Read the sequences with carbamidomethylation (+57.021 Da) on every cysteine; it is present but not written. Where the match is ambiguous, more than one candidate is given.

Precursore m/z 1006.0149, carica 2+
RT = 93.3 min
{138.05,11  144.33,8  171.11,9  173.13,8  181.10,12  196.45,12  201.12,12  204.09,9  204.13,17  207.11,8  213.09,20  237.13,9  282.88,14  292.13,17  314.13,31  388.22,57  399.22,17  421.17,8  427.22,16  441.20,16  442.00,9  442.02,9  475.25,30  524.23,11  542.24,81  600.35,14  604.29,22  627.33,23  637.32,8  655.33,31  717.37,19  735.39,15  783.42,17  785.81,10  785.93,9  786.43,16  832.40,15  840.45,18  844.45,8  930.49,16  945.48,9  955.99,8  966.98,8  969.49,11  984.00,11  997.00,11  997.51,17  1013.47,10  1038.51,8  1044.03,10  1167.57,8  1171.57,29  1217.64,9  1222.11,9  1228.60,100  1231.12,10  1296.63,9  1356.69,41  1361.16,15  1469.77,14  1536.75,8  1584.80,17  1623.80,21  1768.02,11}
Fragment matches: y2 +GK 204.13, y4 +PS 388.22, y5 +S 475.25, y6 +E 604.29, y7 +I 717.37, y8 +D 832.40, y9 +I 945.48, y11 +PE 1171.57, y12 +G 1228.60, y13 +K 1356.69, y14 +I 1469.77, y14++ 735.39, y15 +D 1584.80, b3 +TPD 314.13, b4 +I 427.22, b5 +D 542.24, b6 +I 655.33, b7 +K 783.42, b8 +G 840.45, b15 1623.80, b2-H2O 181.10, b5-H2O 524.23, b6-H2O 637.32, a2 171.11, a4 399.22, a6 627.33, precursor-H2O++ 997.00, int(PD) 213.09, int(PDID) 441.20, precursor-H2O++ isotope 997.51
Top candidate: TPDIDIKGPEIDIESPSGK (confidence 50%) / TPDLDIKGPEIDIESPSGK (confidence 50%)
Observed mass: 2010.015 Da

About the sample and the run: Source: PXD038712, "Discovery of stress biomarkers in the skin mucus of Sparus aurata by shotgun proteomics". Species of origin: Sparus aurata. Protease used: trypsin. For these measurements the instrument was Q Exactive.